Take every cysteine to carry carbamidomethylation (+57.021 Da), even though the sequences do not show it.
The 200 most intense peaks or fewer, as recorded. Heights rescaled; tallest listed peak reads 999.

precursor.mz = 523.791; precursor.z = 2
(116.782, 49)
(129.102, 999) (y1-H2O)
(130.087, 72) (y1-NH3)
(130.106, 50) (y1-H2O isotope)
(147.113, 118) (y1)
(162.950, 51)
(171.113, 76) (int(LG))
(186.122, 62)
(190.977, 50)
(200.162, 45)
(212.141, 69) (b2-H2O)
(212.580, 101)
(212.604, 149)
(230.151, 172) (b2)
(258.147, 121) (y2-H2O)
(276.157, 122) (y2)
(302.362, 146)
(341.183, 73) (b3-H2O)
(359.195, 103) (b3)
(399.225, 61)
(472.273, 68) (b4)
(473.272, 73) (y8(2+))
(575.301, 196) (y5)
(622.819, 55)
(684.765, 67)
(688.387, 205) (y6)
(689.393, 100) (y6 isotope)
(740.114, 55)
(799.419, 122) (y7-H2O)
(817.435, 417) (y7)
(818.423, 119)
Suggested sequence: TKELGLEEK
Match probability: 0.99
Mods: none; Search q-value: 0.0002; Source protein: Small ribosomal subunit protein mS35 (RSM24, Q03976); Residues: 206-214; Precursor neutral mass: 1045.567 Da; Order not shown by the fragments: G5-E7

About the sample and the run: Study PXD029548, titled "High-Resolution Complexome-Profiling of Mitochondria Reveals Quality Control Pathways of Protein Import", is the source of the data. Source organism: Saccharomyces cerevisiae. Sample conditions: material: isolated mitochondria; extract: digitonin-solubilised protein complexes, blue native gel slice; fraction: gel slice 113. Peptides were produced with trypsin as the protease. The instrument used was Orbitrap Exploris 480.